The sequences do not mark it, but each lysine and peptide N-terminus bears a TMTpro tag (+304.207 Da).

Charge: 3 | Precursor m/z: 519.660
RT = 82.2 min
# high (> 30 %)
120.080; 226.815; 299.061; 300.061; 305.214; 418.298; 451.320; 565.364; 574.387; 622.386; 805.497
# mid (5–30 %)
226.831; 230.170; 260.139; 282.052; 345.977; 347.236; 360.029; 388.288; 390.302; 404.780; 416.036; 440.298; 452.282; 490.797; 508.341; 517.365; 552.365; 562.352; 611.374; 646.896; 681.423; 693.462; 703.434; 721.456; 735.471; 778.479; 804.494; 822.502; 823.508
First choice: FIGLSLGGGK
Probability correct: 0.98
Lower-ranked matches: none
Modified residues: only the fixed ones | Calculated mass: 1555.9583 Da | Explained intensity: 38% | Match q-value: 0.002 | Species: Bdellovibrio bacteriovorus | Observed mass: 1555.958 Da | Order not fixed by the main ion series: L6-G8
Peak identities: [(451.32, "y1"), (508.34, "y2"), (452.28, "b1"), (565.36, "b2"), (622.39, "b3"), (735.47, "b4"), (822.50, "b5"), (804.49, "b5-H2O"), (120.08, "imm. F"), (305.21, "whole tag")]

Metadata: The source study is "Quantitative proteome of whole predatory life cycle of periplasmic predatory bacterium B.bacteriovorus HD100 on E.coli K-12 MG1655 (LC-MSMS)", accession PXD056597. The specimen is from Bdellovibrio bacteriovorus HD100. Conditions of this sample: strain: HD100 and K-12 MG1655; material: cell pellet; genotype: wild type; medium: Ca/HEPES buffer. Cleavage enzyme: trypsin. Mass spectrometer used: Orbitrap Fusion Lumos.